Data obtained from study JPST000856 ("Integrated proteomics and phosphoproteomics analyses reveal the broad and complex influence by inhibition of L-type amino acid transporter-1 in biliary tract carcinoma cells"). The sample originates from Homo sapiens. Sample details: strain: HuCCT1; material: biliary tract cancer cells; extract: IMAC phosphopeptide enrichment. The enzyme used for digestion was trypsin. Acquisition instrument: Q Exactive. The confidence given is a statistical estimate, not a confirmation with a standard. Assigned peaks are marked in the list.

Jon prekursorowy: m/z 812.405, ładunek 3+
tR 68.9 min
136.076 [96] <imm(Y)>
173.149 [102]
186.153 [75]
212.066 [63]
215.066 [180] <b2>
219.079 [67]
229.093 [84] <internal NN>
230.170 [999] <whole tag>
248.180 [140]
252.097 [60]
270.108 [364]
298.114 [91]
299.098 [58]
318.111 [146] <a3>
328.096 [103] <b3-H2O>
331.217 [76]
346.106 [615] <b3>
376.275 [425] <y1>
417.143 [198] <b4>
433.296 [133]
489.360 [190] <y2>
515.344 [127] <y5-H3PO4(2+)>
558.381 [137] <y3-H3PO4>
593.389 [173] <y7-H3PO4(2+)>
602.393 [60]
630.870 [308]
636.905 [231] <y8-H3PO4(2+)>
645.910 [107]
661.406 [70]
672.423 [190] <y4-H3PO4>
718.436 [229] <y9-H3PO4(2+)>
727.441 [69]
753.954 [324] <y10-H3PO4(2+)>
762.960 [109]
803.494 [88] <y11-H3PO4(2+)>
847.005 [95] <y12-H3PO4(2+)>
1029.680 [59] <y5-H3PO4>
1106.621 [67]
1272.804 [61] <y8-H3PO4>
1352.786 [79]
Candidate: [Acetyl]-GDMANNSVAYSGVK[TMT6plex]NS[Phospho]LK[TMT6plex] (confidence 99%)
Bond coverage: 5 of 17; Source protein: Plasma membrane calcium-transporting ATPase 1 (ATP2B1, P20020); Species: Homo sapiens; Stretches of unproven order: G1-D2, N5-S16